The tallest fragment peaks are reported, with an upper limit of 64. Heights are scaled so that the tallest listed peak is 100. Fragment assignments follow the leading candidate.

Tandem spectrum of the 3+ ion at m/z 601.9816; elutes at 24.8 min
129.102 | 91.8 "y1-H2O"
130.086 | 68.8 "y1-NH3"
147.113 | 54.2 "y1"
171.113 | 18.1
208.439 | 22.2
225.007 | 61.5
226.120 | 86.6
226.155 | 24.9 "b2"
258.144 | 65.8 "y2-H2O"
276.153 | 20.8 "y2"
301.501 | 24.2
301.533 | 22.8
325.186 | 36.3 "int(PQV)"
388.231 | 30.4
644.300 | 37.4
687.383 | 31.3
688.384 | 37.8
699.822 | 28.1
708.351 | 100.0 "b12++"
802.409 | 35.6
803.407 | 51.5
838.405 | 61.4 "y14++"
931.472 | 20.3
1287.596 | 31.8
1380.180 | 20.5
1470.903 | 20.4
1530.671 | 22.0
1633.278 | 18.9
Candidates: {"KPQVVGERDEYNIEK": "90%"}
PTMs: none
Formula: C78H126N22O27
Calculated mass: 1802.9163 Da
Matched intensity: 46%
Bond coverage: 5 of 14
Observed mass: 1802.923 Da
Order taken from the database: Q3-N12

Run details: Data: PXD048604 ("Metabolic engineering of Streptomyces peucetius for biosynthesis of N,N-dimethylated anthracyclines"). The material is from Streptomyces peucetius subsp. caesius. Proteolysis was carried out with trypsin. Spectra were acquired by HCD fragmentation; the instrument was Q Exactive HF.